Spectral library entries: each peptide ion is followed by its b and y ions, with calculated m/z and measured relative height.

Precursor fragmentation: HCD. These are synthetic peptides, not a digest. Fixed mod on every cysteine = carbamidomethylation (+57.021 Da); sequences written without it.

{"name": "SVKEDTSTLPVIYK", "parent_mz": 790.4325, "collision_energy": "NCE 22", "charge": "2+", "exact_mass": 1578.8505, "msms": [[147.1128,5,"y1"],[187.1077,3,"b2"],[310.1761,21,"y2"],[315.2027,8,"b3"],[423.2602,9,"y3"],[444.2453,15,"b4"],[559.2722,15,"b5"],[579.3060,2,"b11++"],[619.3813,31,"y5"],[635.8481,3,"b12++"],[660.3199,7,"b6"],[697.3823,100,"y12++"],[717.3798,2,"b13++"],[732.4655,7,"y6"],[746.9165,3,"y13++"],[747.3519,4,"b7"],[833.5131,8,"y7"],[848.3996,4,"b8"],[920.5452,12,"y8"],[961.4836,15,"b9"],[1021.5928,14,"y9"],[1136.6198,19,"y10"],[1157.6049,7,"b11"],[1265.6624,29,"y11"],[1270.6890,14,"b12"],[1393.7573,4,"y12"],[1433.7522,4,"b13"]]}

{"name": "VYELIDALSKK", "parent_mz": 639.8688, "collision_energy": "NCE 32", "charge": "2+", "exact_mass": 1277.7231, "msms": [[147.1128,20,"y1"],[263.1390,97,"b2"],[275.2078,17,"y2"],[362.2398,29,"y3"],[392.1816,66,"b3"],[444.2816,5,"y8++"],[475.3239,14,"y4"],[505.2657,19,"b4"],[508.8029,15,"y9++"],[546.3610,32,"y5"],[590.3346,36,"y10++"],[618.3497,3,"b5"],[661.3879,63,"y6"],[774.4720,68,"y7"],[887.5560,68,"y8"],[1016.5986,100,"y9"],[1179.6620,20,"y10"]]}

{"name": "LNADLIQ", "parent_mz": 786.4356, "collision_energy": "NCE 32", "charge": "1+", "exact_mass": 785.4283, "msms": [[147.0764,73,"y1"],[228.1343,50,"b2"],[260.1605,33,"y2"],[299.1714,25,"b3"],[414.1983,100,"b4"],[527.2824,48,"b5"],[640.3665,13,"b6"]]}

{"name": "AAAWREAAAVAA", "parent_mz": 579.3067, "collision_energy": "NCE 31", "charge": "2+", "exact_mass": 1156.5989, "msms": [[143.0815,6,"b2"],[161.0921,38,"y2"],[214.1186,3,"b3"],[260.1605,4,"y3"],[378.6930,7,"b7++"],[414.2116,24,"b8++"],[449.7301,19,"b9++"],[499.2643,4,"b10++"],[556.2991,2,"b5"],[685.3416,5,"b6"],[756.3787,11,"b7"],[758.4155,1,"y8"],[827.4158,26,"b8"],[898.4530,100,"b9"],[944.4948,2,"y9"],[997.5214,49,"b10"],[1015.5320,2,"y10"],[1068.5585,2,"b11"]]}

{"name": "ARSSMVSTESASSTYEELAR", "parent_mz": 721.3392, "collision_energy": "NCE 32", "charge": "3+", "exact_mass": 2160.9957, "msms": [[175.1190,39,"y1"],[246.1561,13,"y2"],[359.2401,13,"y3"],[441.2218,7,"y7++"],[488.2827,42,"y4"],[518.7401,7,"b10++"],[533.2501,42,"b5"],[617.3253,61,"y5"],[632.3185,98,"b6"],[719.3505,61,"b7"],[780.3887,80,"y6"],[820.3982,43,"b8"],[881.4363,72,"y7"],[949.4407,52,"b9"],[968.4683,85,"y8"],[1055.5004,100,"y9"],[1107.5099,12,"b11"],[1126.5375,37,"y10"],[1213.5696,39,"y11"]]}

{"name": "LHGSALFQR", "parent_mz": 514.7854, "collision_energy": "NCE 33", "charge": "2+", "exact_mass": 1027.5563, "msms": [[175.1190,19,"y1"],[251.1503,39,"b2"],[290.1661,2,"b6++"],[303.1775,2,"y2"],[308.1717,4,"b3"],[450.2459,3,"y3"],[458.2434,57,"y8++"],[563.3300,3,"y4"],[579.3250,1,"b6"],[634.3671,5,"y5"],[721.3992,15,"y6"],[778.4206,100,"y7"],[915.4796,3,"y8"]]}

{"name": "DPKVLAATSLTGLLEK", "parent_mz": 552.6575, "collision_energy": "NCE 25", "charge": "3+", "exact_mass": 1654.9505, "msms": [[147.1128,4,"y1"],[276.1554,5,"y2"],[312.6894,2,"b6++"],[330.7000,5,"y6++"],[348.2080,6,"b7++"],[387.2420,5,"y7++"],[389.2395,6,"y3"],[398.7318,8,"b8++"],[430.7580,2,"y8++"],[440.2504,2,"b4"],[442.2478,3,"b9++"],[481.2819,7,"y9++"],[498.7899,3,"b10++"],[549.3137,9,"b11++"],[552.3190,16,"y11++"],[553.3344,10,"b5"],[559.3450,49,"y5"],[624.3715,15,"b6"],[660.3926,100,"y6"],[695.4086,31,"b7"],[722.4427,3,"y14++"],[773.4767,29,"y7"],[796.4564,12,"b8"],[860.5088,31,"y8"],[883.4883,16,"b9"],[961.5565,7,"y9"],[996.5724,3,"b10"]]}

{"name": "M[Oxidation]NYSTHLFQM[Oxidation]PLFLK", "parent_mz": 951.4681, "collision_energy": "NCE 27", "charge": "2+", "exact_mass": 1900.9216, "msms": [[147.1128,33,"y1"],[260.1969,50,"y2"],[262.0856,50,"b2"],[407.2653,67,"y3"],[425.1489,67,"b3"],[569.7529,17,"b9++"],[617.4021,100,"y5"],[643.2706,83,"b10++"],[695.8812,17,"y11++"],[748.3391,50,"b12++"],[750.2875,50,"b6"],[764.4375,33,"y6"],[820.9289,33,"y13++"],[821.8733,33,"b13++"],[863.3716,67,"b7"],[892.4961,33,"y7"],[1010.4400,33,"b8"],[1039.5645,83,"y8"],[1138.4987,50,"b9"],[1152.6486,50,"y9"],[1285.5341,67,"b10"],[1289.7075,50,"y10"],[1390.7551,33,"y11"],[1477.7872,33,"y12"],[1495.6708,17,"b12"]]}

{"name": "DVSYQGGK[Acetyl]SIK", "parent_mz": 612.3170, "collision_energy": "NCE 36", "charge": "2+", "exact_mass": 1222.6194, "msms": [[147.1128,32,"y1"],[215.1026,45,"b2"],[260.1969,6,"y2"],[302.1347,21,"b3"],[347.2289,20,"y3"],[517.3344,7,"y4"],[574.3559,16,"y5"],[631.3774,100,"y6"],[759.4359,38,"y7"],[922.4993,21,"y8"],[1009.5313,56,"y9"]]}

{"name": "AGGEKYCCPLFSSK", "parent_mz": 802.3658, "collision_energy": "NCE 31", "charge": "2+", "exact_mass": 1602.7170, "msms": [[147.1128,33,"y1"],[186.0873,18,"b3"],[234.1448,54,"y2"],[315.1299,36,"b4"],[321.1768,100,"y3"],[443.2249,16,"b5"],[463.6784,13,"b8++"],[468.2453,66,"y4"],[512.2048,11,"b9++"],[568.7468,9,"b10++"],[581.3293,7,"y5"],[606.2882,37,"b6"],[642.2810,2,"b11++"],[645.3045,32,"y10++"],[678.3821,63,"y6"],[685.7970,3,"b12++"],[709.8258,5,"y11++"],[738.3365,16,"y12++"],[766.3188,20,"b7"],[766.8472,16,"y13++"],[838.4128,27,"y7"],[926.3495,40,"b8"],[998.4434,49,"y8"],[1023.4023,2,"b9"],[1161.5067,65,"y9"],[1283.5547,17,"b11"],[1289.6017,15,"y10"],[1370.5868,7,"b12"],[1457.6188,3,"b13"],[1475.6658,3,"y12"]]}

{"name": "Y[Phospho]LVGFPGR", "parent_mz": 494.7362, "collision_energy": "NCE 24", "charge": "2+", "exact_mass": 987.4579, "msms": [[175.1190,2,"y1"],[232.1404,2,"y2"],[316.6794,4,"y6++"],[329.1932,47,"y3"],[357.1210,47,"b2"],[373.2214,2,"y7++"],[456.1894,14,"b3"],[476.2616,12,"y4"],[513.2109,6,"b4"],[533.2831,100,"y5"],[632.3515,55,"y6"],[660.2793,7,"b5"],[745.4355,2,"y7"]]}

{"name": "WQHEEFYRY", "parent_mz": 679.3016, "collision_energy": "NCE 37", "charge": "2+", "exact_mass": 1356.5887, "msms": [[182.0812,31,"y1"],[315.1452,8,"b2"],[338.1823,14,"y2"],[452.2041,9,"b3"],[501.2456,15,"y3"],[522.2327,32,"y7++"],[648.3140,35,"y4"],[777.3566,68,"y5"],[906.3992,100,"y6"],[1043.4581,87,"y7"],[1171.5167,6,"y8"]]}